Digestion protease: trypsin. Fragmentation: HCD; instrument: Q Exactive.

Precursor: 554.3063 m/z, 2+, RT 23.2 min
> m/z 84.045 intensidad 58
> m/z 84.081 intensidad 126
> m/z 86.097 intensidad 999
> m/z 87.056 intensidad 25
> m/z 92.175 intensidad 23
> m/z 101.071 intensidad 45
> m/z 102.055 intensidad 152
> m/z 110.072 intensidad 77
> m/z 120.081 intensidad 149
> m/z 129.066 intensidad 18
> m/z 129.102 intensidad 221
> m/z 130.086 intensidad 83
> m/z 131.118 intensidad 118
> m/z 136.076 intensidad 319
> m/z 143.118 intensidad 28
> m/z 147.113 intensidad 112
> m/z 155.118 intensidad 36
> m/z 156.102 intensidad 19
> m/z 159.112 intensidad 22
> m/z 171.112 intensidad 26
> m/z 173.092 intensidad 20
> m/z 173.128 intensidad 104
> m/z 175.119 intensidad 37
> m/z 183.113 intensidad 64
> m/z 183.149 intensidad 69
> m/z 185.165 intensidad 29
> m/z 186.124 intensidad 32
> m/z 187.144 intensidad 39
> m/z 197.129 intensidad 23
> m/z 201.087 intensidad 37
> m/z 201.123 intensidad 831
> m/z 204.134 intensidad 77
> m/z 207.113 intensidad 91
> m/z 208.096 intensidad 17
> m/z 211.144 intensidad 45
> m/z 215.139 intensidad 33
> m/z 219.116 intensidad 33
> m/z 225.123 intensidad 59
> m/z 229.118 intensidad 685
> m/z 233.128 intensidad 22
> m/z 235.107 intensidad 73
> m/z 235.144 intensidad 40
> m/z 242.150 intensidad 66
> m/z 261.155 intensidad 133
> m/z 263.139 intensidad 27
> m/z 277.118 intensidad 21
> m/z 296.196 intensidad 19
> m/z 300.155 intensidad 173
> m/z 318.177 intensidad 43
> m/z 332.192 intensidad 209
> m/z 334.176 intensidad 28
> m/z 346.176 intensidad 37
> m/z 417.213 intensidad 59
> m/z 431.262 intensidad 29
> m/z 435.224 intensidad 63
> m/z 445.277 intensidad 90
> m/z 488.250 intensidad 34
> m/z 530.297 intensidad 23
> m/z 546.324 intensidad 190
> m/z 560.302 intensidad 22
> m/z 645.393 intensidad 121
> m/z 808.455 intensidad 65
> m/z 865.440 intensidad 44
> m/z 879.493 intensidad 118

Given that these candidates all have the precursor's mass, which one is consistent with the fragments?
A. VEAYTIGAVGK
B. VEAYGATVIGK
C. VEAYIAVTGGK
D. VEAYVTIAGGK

Option D, VEAYVTIAGGK. Match counts for b and y ions: 8 for A, 7 for B, 8 for C and 11 for D.

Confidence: very strong, 99%
Interpreted peaks: 147.113 y1 | 204.134 y2 | 261.155 y3 | 332.192 y4 | 445.277 y5 | 546.324 y6 | 645.393 y7 | 808.455 y8 | 879.493 y9 | 229.118 b2 | 300.155 b3 | 129.102 y1-H2O | 130.086 y1-NH3 | 186.124 y2-H2O | 201.123 a2 | 101.071 internal AG-CO | 129.066 internal AG | 173.092 internal EA-CO | 187.144 internal TI-CO | 197.129 internal TI-H2O | 201.087 internal EA | 207.113 internal AY-CO | 215.139 internal TI | 235.107 internal AY | 235.144 internal YV-CO | 242.150 internal IAG | 263.139 internal YV | 334.176 internal AYV | 435.224 internal AYVT | 84.045 immonium E-H2O | 84.081 immonium K-NH3 | 86.097 immonium L/I | 102.055 immonium E | 136.076 immonium Y